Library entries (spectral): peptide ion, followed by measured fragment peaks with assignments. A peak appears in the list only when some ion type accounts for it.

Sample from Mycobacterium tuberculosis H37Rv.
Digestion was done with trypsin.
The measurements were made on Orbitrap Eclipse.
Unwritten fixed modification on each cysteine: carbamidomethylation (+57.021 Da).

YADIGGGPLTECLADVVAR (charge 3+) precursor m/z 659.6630
133.043; 15 immonium C(cam)
136.076; 58 immonium Y
158.092; 11 y1-NH3
175.119; 84 y1
207.113; 26 a2
228.135; 13 int(IGG)
235.108; 15 b2
246.157; 18 y2
300.156; 9 int(ADI)
345.225; 35 y3
350.135; 41 b3
444.294; 53 y4
559.320; 61 y5
630.358; 100 y6
634.286; 19 b7
731.336; 9 b8
743.443; 45 y7
903.476; 60 y8
927.455; 10 b10-H2O
1032.511; 25 y9
1133.566; 22 y10
Confidence: very high, 99%